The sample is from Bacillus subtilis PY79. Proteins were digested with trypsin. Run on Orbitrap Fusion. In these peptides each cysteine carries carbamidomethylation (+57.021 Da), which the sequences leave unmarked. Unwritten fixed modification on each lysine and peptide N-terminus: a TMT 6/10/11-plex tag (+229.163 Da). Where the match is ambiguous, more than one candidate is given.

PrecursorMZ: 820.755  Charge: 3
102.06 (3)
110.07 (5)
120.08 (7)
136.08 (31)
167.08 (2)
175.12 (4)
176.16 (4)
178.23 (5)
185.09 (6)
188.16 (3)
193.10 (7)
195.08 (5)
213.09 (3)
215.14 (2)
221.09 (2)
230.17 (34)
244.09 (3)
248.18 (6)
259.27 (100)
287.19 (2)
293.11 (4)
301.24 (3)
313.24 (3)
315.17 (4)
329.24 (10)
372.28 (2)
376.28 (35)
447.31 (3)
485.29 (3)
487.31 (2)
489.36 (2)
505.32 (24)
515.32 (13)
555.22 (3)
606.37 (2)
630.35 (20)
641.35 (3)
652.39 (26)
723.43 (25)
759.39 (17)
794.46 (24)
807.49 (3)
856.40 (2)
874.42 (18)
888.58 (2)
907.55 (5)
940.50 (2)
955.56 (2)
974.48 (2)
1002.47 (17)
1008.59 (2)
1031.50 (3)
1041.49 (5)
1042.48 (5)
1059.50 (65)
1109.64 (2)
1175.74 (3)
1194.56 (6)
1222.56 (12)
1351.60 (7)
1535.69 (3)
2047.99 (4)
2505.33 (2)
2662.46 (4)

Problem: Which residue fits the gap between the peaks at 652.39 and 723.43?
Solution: The gap comes to 71.04. The residue that fits is alanine (A), residue mass 71.04.

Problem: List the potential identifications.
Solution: VWN[Deamidated]EDQGYETTLAAFEK (near certain)

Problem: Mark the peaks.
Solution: 376.28 is y_1 +K | 505.32 is y_2 +E | 652.39 is y_3 +F | 723.43 is y_4 +A | 794.46 is y_5 +A | 907.55 is y_6 +L | 1008.59 is y_7 +T | 1109.64 is y_8 +T | 329.24 is b_1 +V | 515.32 is b_2 +W | 630.35 is b_3 +N[Deamidated] | 759.39 is b_4 +E | 874.42 is b_5 +D | 1002.47 is b_6 +Q | 1059.50 is b_7 +G | 1222.56 is b_8 +Y | 1351.60 is b_9 +E | 487.31 is y_2-H2O | 856.40 is b_5-H2O | 1041.49 is b_7-H2O | 1042.48 is b_7-NH3 | 1535.69 is b_11-H2O | 301.24 is a_1 | 974.48 is a_6 | 1031.50 is a_7 | 1194.56 is a_8 | 193.10 is GY-CO internal | 215.14 is TL internal | 221.09 is GY internal | 244.09 is DQ internal | 293.11 is YE internal | 102.06 is E immonium | 120.08 is F immonium | 136.08 is Y immonium | 230.17 is intact tag

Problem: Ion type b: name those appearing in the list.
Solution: b1, b2, b3, b4, b5, b6, b7, b8 and b9.

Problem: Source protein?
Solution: Glyoxal reductase (yvgN, O32210), residues 80 to 96.

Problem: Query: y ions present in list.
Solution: y1, y2, y3, y4, y5, y6, y7 and y8.

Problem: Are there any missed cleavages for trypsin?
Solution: No missed cleavages.